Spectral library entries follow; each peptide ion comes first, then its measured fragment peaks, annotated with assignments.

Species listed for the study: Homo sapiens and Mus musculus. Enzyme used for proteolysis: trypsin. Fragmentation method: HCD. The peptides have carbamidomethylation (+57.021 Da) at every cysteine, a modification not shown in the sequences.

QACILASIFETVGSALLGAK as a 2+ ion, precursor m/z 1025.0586
101.071 [11] a1
110.072 [5]
120.081 [12] imm. F
129.102 [10] y1-H2O
130.086 [5] y1-NH3
133.043 [48] imm. C(cam)
133.086 [6]
136.076 [6]
145.068 [7]
147.047 [20]
147.113 [16] y1
155.081 [9]
155.119 [5]
172.108 [13] a2
182.093 [11] b2-H2O
200.103 [29] b2
218.150 [6] y2
227.176 [3] int(IL)
232.075 [17] int(AC)
242.150 [8] int(LGA)
246.127 [22] int(CI-CO)
254.149 [13]
269.125 [20]
274.122 [22] int(CI)
275.171 [34] y3
313.186 [10]
337.185 [10]
342.123 [19] b3-H2O
343.107 [89] b3-NH3
345.159 [29] int(ACI)
355.234 [7] int(ALLG)
360.133 [96] b3
364.198 [10]
365.181 [18]
367.235 [10]
382.208 [31]
387.206 [16] int(CIL)
388.255 [35] y4
426.268 [7]
427.212 [9]
428.196 [36]
445.225 [12] a4
455.207 [19] b4-H2O
456.190 [73] b4-NH3
458.243 [18] int(ACIL)
473.218 [42] b4
495.289 [7]
501.341 [21] y5
527.258 [6]
529.280 [9]
541.277 [10]
542.248 [6]
544.255 [12]
558.311 [11] a5
564.311 [8]
566.326 [5]
568.289 [15] b5-H2O
569.275 [44] b5-NH3
572.378 [21] y6
586.302 [22] b5
612.318 [5]
639.330 [10] b6-H2O
640.312 [20] b6-NH3
655.327 [12]
657.337 [15] b6
659.417 [22]
674.313 [5]
708.349 [6]
709.333 [7]
716.432 [70] y8
726.363 [17] b7-H2O
727.351 [10] b7-NH3
730.379 [5]
744.373 [8] b7
768.405 [8]
769.396 [5]
787.400 [8]
805.408 [7]
815.500 [28] y9
821.430 [5]
822.421 [7]
839.449 [11] b8-H2O
856.429 [4]
874.436 [8]
900.474 [7]
916.548 [36] y10
918.497 [6]
986.503 [5] b9-H2O
987.516 [9]
1016.053 [13] precursor-H2O^2
1016.557 [20] precursor-H2O^2 13C
1045.589 [37] y11
1192.656 [100] y12
1305.742 [33] y13
1392.776 [74] y14
1445.787 [7] y15-H2O
1463.811 [74] y15
1576.896 [39] y16
1689.966 [6] y17
1690.955 [9]
Certainty: 99%